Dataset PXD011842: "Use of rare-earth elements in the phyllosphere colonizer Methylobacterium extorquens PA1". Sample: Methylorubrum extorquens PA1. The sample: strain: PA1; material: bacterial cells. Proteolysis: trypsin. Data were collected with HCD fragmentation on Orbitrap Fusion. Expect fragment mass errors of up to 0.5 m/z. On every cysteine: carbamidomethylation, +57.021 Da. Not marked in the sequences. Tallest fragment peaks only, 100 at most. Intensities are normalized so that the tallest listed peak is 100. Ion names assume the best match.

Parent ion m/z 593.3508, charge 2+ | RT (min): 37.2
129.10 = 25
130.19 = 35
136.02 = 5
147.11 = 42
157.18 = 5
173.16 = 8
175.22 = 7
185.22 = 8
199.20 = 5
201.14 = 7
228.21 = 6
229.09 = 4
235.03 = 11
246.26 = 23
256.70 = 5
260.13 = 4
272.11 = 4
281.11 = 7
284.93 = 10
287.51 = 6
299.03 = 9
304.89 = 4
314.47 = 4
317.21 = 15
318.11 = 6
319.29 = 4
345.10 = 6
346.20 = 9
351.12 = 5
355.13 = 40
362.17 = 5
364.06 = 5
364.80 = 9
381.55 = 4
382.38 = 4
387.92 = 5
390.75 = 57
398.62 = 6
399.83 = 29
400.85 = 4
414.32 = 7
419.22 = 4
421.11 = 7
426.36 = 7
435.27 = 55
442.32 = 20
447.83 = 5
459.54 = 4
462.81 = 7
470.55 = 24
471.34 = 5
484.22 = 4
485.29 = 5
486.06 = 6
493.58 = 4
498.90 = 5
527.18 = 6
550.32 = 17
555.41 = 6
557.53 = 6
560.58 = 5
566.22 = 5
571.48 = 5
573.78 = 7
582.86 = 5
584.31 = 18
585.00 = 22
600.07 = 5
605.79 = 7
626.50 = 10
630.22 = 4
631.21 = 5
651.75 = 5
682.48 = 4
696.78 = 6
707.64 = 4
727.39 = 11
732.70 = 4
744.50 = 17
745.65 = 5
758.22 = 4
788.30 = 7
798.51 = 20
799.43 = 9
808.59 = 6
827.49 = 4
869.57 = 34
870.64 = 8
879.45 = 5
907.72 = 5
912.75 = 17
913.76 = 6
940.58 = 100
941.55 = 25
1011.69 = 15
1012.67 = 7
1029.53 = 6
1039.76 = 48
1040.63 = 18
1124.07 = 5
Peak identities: 147.11 -> y1; 246.26 -> y2; 317.21 -> y3; 744.50 -> y8; 442.32 -> b4; 555.41 -> b5; 626.50 -> b6; 727.39 -> b7; 798.51 -> b8; 399.83 -> b8++; 869.57 -> b9; 435.27 -> b9++; 940.58 -> b10; 1039.76 -> b11; 130.19 -> y1-NH3; 228.21 -> y2-H2O; 414.32 -> a4; 129.10 -> a1 or y1-H2O; 1011.69 -> y11-H2O or a11; 584.31 -> p-H2O++; 745.65 -> y8 isotope; 799.43 -> b8 isotope; 870.64 -> b9 isotope; 941.55 -> b10 isotope; 1040.63 -> b11 isotope
Hits:
  RGIDLATAAAVK - firm, 99%
Molecular formula: C51H92N16O16 | Theoretical neutral mass: 1184.6877 Da | Mass error: -0.6 ppm | Explained intensity: 52% | Bonds covered: 8 of 11 | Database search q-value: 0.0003